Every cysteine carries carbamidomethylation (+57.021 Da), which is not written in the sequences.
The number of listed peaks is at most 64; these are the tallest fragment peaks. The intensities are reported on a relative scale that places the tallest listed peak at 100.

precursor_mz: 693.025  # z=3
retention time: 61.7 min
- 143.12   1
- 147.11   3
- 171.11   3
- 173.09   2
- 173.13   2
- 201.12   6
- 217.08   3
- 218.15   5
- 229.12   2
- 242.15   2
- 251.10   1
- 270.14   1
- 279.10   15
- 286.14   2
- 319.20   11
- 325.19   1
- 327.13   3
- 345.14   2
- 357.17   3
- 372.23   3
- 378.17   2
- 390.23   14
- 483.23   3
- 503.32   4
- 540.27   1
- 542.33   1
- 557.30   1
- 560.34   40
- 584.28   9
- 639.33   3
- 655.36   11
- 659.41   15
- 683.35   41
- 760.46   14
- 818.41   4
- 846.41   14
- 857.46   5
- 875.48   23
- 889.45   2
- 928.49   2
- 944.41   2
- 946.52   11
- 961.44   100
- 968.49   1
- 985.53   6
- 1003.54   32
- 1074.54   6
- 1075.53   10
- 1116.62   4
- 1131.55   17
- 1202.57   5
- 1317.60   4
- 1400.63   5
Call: (+27.99)-KYYTVYDLGADTVGIATAK
Confidence: 0.90
Modifications: formylation on the N-terminus | Molecular formula: C95H145N21O31 | Theoretical neutral mass: 2076.0415 Da | Bonds covered: 15 of 18 | Protein match: Peptidase A1 domain-containing protein (SMACR_03712, A0A8S8ZYK3) | Location: 377-395 | Taxon: Sordaria macrospora | Precursor neutral mass: 2076.053 Da
Ions assigned:
- 143.12   1 none
- 147.11   3 y1
- 171.11   3 int LG
- 173.09   2 int AT
- 173.13   2 none
- 201.12   6 y2-NH3
- 217.08   3 int DT
- 218.15   5 y2
- 229.12   2 int DL
- 242.15   2 int LGA
- 251.10   1 int YD-CO
- 270.14   1 none
- 279.10   15 int YD
- 286.14   2 int DLG
- 319.20   11 y3
- 325.19   1 none
- 327.13   3 none
- 345.14   2 int GADT
- 357.17   3 int DLGA
- 372.23   3 y4-H2O
- 378.17   2 int VYD
- 390.23   14 y4
- 483.23   3 b3
- 503.32   4 y5
- 540.27   1 none
- 542.33   1 y6-H2O
- 557.30   1 none
- 560.34   40 y6
- 584.28   9 none
- 639.33   3 none
- 655.36   11 none
- 659.41   15 y7
- 683.35   41 b5
- 760.46   14 y8
- 818.41   4 a6
- 846.41   14 b6
- 857.46   5 y9-H2O
- 875.48   23 y9
- 889.45   2 none
- 928.49   2 none
- 944.41   2 b7-NH3
- 946.52   11 y10
- 961.44   100 b7
- 968.49   1 none
- 985.53   6 y11-H2O
- 1003.54   32 y11
- 1074.54   6 none
- 1075.53   10 none
- 1116.62   4 y12
- 1131.55   17 b9
- 1202.57   5 b10
- 1317.60   4 b11
- 1400.63   5 b12-H2O

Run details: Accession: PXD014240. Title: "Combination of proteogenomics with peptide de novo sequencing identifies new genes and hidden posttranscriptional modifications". The sample was prepared from Sordaria macrospora. Sample conditions: strain: R19027 (wild type); genotype: wild type; genome: PRJNA391581; material: mycelium; time: 7 days; medium: BMM liquid medium; method: trypsin digestion, pH 8. The sample was digested using trypsin.